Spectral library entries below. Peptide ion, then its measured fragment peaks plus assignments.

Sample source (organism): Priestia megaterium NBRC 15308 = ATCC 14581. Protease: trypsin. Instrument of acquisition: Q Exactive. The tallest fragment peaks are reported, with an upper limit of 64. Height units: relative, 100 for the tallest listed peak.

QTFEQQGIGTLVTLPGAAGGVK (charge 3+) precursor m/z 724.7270
155.081 3 PG internal
172.108 3
183.113 2 VT-18 internal
185.165 2
187.144 3 TL-28 internal
201.123 2 VT internal
212.103 4 b2-18
213.086 2 b2-17
215.138 3 TL internal
226.119 8 PGA internal
240.097 5
249.124 2 TF internal
254.149 6
257.124 3 QQ internal
277.118 7 FE internal
281.051 3
296.197 4 TLV-18 internal
297.156 4 PGAA internal
299.061 14
311.172 3
314.146 2 QQG internal
314.206 2 TLV internal
355.195 4
359.028 4
360.223 7 y4
368.156 2
393.188 3
401.181 3
401.679 3
405.176 3 FEQ internal
410.196 2
410.687 3
411.198 6 PGAAGG internal
415.036 2
431.260 5 y5
435.273 2
482.272 11
488.213 2 b4-18
489.200 2 b4-17
492.257 2
502.297 4 y6
510.266 12
528.275 4
559.320 11 y7
616.273 3 b5-18
634.282 2 b5
638.362 6
656.372 100 y8
744.332 3 b6-18
745.316 4 b6-17
762.335 2 b6
769.457 10 y9
793.383 2
801.355 5 b7-18
802.343 10 b7-17
819.354 6 b7
820.372 2
870.506 18 y10
914.436 6 b8-18
932.449 2 b8
969.575 12 y11
1054.490 4
1072.506 8 b10-18
1694.870 2
Posterior probability: 99%

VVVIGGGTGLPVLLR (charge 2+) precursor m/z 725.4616
101.071 3
103.055 3
110.072 7
120.081 23
129.102 10
130.065 2
130.087 2
136.076 4
147.113 2
149.045 3
158.092 2 y1-17
169.133 4 PV-28 internal
170.044 2
171.113 2 IG internal
171.149 48 a2
175.119 14 y1
182.093 2
185.056 2
185.165 22 VI-28 internal
187.072 5
193.097 2
197.129 4 PV internal
199.108 3
199.144 100 b2
213.160 6 VI internal
215.139 3
225.159 2
227.103 5
242.149 1
243.133 3
253.191 13
256.165 4
267.207 3
270.180 4 VIG internal
281.051 2
288.202 3 y2
298.212 31 b3
299.061 11
310.212 4 LPV internal
312.228 3 VVI internal
313.187 3
340.190 3
341.018 2
341.255 2
355.070 1
355.234 3
359.029 6
368.196 2
369.250 4 VVIG internal
423.295 2 LPVL internal
425.216 4
481.242 3
482.227 3
580.384 3 y5-17
597.408 36 y5
710.490 2 y6
767.511 17 y7
868.555 4 y8
925.576 7 y9
982.606 12 y10
1021.602 5 y11-18
1039.623 52 y11
1152.702 6 y12
1153.690 2
Posterior probability: 99%

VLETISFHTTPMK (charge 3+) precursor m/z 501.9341
104.053 18 immonium M
110.072 17 immonium H
120.081 75 immonium F
129.102 34 y1-18
130.086 22 y1-17
136.076 100
140.071 12
143.117 10
147.113 29 y1
153.102 5
158.092 7
171.112 7
173.128 5
175.119 36
181.061 11
185.091 10
185.165 98 a2
187.144 25
195.075 8
199.071 9
201.105 8
201.123 7
207.113 15
213.087 16
213.160 18 b2
215.139 20
223.108 16
226.154 6
227.066 12
229.099 6
229.132 9
231.097 5
235.107 8
239.113 5
243.134 11
244.165 30
245.077 14
246.156 12
249.159 63
277.152 19
282.108 7
285.134 7
300.154 7 TTP internal
308.158 5
315.201 7
326.170 9
358.106 8
372.164 6 SFH internal
375.206 30 y3
395.192 6
409.218 27
428.285 5
476.252 10 y4
480.256 62
556.251 14
577.301 9 y5
627.325 39
656.398 5
669.329 5
714.359 19 y6
727.433 17
758.366 6
861.425 5 y7
948.458 15 y8
Posterior probability: 98%

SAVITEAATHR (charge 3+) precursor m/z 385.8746
84.045 9 immonium E-18
84.081 8
86.097 83 immonium L/I
87.056 25
101.071 4
102.055 4 immonium E
110.071 16 immonium H
112.087 6 immonium R-17
114.092 7
115.087 5
116.071 3
129.102 8
131.081 100 a2
136.076 7
140.071 6
142.123 10
143.118 7 AV-28 internal
145.097 12 AT-28 internal
157.108 3 y1-18
158.092 5 y1-17
159.076 43 b2
159.112 32
168.065 6
169.133 2
171.112 3 AV internal
173.092 7 AT internal
175.119 39 y1
185.092 4
185.165 42 VI-28 internal
187.108 3
187.144 10 IT-28 internal
197.128 9 IT-18 internal
203.102 21 TE-28 internal
207.116 4 y3(2+)
213.087 4 TE-18 internal
213.123 9
213.159 7 VI internal
215.139 4 IT internal
231.097 15 TE internal
239.114 3 TH internal
252.145 5
258.144 6 b3
269.123 3
286.150 5
302.136 5 TEA internal
303.177 21
312.178 8 y2
326.169 2
327.214 3
393.199 4 y7(2+)
398.190 2
399.209 6
413.225 12 y3
466.246 2 y4-18
484.262 19 y4
498.276 6
537.285 4 y5-18
555.301 45 y5
597.345 3
598.349 3
666.329 10 y6-18
668.334 9
684.341 17 y6
785.387 18 y7
Posterior probability: 99%

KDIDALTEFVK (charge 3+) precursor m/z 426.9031
102.055 10 immonium E
110.071 5
115.087 9
120.081 75 immonium F
129.102 100 y1-18
130.086 66 y1-17
140.071 9
147.113 78 y1
155.118 16
157.086 10
157.133 6
159.076 7
168.066 10
175.119 10
183.113 8
183.149 7
185.091 5
199.107 6
199.180 6
201.123 72 DI-28 internal
203.103 30 TE-28 internal
209.092 9
213.088 9 TE-18 internal
219.149 28 FV-28 internal
226.119 16 b2-18
227.102 14 b2-17
228.170 6 y2-18
229.117 18 DI internal
231.097 66 TE internal
244.129 45 b2
246.180 28 y2
247.143 7 FV internal
249.122 8 EF-28 internal
255.034 12
277.119 7 EF internal
313.150 5
315.166 19
339.203 25 b3-18
341.143 7
344.145 8 DID internal
349.112 25
357.213 38 b3
359.241 7
360.154 6 TEF-18 internal
378.166 41 TEF internal
393.102 27
393.249 42 y3
408.224 5
415.183 6 DIDA internal
430.192 11
454.228 17 b4-18
455.219 9
472.239 27 b4
472.319 5
504.282 15 y4-18
522.292 17 y4
525.267 14 b5-18
526.259 6
543.277 55 b5
623.338 51 y5
633.320 6
823.421 12
840.445 7
904.475 5 y8-18
Posterior probability: 99%